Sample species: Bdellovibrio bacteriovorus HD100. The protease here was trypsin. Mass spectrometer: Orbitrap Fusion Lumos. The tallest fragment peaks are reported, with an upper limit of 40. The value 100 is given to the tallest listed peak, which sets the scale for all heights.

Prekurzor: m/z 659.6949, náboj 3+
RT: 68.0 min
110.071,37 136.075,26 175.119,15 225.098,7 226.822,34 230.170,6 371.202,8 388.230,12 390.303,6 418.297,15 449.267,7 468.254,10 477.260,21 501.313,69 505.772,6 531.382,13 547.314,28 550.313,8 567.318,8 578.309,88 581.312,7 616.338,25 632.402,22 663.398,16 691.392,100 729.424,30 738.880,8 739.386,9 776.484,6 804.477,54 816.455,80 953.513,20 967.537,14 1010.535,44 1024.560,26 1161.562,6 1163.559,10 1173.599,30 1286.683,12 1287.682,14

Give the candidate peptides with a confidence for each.
[+304.2071]-GSEILYGHSLDIGGVR (99%)

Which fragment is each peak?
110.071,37[H immonium] 136.075,26[Y immonium] 175.119,15[y1] 225.098,7[int HS] 226.822,34[none] 230.170,6[none] 371.202,8[y4-NH3] 388.230,12[y4] 390.303,6[none] 418.297,15[none] 449.267,7[b2] 468.254,10[y9-H2O²⁺] 477.260,21[y9²⁺] 501.313,69[y5] 505.772,6[y10²⁺] 531.382,13[none] 547.314,28[none] 550.313,8[a3] 567.318,8[none] 578.309,88[b3] 581.312,7[b8²⁺] 616.338,25[y6] 632.402,22[none] 663.398,16[a4] 691.392,100[b4] 729.424,30[y7] 738.880,8[b11²⁺] 739.386,9[b11²⁺ iso1] 776.484,6[a5] 804.477,54[b5] 816.455,80[y8] 953.513,20[y9] 967.537,14[b6] 1010.535,44[y10] 1024.560,26[b7] 1161.562,6[none] 1163.559,10[none] 1173.599,30[y11] 1286.683,12[y12] 1287.682,14[y12 iso1]

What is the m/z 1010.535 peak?
m/z 1010.535: y10, the last 10 residues (GHSLDIGGVR), charge 1+.

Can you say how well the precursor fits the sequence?
theoretical_mz=659.6957; error=-1.2 ppm.